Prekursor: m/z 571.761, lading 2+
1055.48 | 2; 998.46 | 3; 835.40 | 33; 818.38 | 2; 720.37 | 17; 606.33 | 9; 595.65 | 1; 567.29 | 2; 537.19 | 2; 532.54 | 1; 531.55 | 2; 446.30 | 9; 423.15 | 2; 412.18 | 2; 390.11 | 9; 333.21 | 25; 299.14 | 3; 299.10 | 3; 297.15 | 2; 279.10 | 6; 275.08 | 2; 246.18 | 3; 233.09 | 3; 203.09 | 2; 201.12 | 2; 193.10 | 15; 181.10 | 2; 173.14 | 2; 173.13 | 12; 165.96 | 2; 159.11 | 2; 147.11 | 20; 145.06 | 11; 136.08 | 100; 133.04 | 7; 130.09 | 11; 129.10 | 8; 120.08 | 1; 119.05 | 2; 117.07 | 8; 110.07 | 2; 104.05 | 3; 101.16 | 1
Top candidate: SGYDNC[+57.0215]ISVK
ID confidence: 99%
PTMs: carbamidomethylation on C6
Monoisotopic mass: 1141.5074 Da
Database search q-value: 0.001
Order taken from the database: none
Peak labels:
136.08 imm(Y)
835.40 y7
333.21 y3
147.11 y1
720.37 y6
173.13 int(IS-CO)
130.09 y1-NH3
145.06 b2
606.33 y5
446.30 y4
390.11 int(DNC[+57.0215])
117.07 a2
129.10 y1-H2O
133.04 imm(C(cam))
279.10 int(YD)
246.18 y2
998.46 y8
818.38 y7-NH3
537.19 b5
1055.48 y9
275.08 int(NC[+57.0215])
423.15 b4
201.12 int(IS)

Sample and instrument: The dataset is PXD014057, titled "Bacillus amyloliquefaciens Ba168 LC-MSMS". In terms of species, the sample is from Bacillus amyloliquefaciens. Experimental condition: strain: Ba168 (CGMCC 6462); material: culture supernatant proteins; medium: inorganic nitrogen medium (glucose, ammonium sulfate); time: 72 h; extract: ammonium sulfate precipitate, tryptic digest. Cleavage enzyme: trypsin. The peptides were measured on Q Exactive.